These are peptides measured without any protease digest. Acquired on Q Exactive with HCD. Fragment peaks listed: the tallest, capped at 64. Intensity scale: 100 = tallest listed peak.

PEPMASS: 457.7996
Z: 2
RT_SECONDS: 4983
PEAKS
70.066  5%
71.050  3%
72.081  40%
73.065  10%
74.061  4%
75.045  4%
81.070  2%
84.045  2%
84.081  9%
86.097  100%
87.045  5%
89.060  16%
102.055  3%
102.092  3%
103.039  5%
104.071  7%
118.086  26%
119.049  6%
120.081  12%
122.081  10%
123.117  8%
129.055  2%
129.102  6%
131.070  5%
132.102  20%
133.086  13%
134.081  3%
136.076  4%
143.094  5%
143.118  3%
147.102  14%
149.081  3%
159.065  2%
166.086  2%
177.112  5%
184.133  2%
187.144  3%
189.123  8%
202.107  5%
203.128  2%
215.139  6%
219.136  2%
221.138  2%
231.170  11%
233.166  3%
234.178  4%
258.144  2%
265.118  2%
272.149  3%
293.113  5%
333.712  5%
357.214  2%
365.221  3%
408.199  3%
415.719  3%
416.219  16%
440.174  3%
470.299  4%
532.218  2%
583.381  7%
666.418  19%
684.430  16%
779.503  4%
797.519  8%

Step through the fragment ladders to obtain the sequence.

The precursor is at m/z 457.7996, its charge is 2+, and its neutral mass is 913.585 Da.

The b ladder begins at 1.007 (a proton) and is read from the N-terminus:
b2 258.144: +257.137 = a mass that would fit E + K, or R + T
b3 357.214: +99.070 = V
b4 470.299: +113.085 = L/I
b5 583.381: +113.082 = L/I
b6 684.430: +101.049 = T
b7 797.519: +113.089 = L/I
From the last b ion to the whole peptide (MH+, less water): 99.06 = V

So far the sequence reads [257.137 Da]VLLTLV, with masses in place of the unread parts. Any L could be I.

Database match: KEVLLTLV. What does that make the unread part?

257.137 = KE (calculated 257.138)
Peptide mass: 913.585 Da (calculated).

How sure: very high
Ion assignments:
- y1, 118.086
- y2, 231.170
- b2, 258.144
- b3, 357.214
- b4, 470.299
- b5, 583.381
- b6, 684.430
- b7, 797.519
- b6-H2O, 666.418
- b6-H2O²⁺, 333.712
- b7-H2O, 779.503
- internal-LT-CO, 187.144
- internal-LT, 215.139
- V immonium, 72.081
- T immonium, 74.061
- E-H2O immonium, 84.045
- K-NH3 immonium, 84.081
- L/I immonium, 86.097
- E immonium, 102.055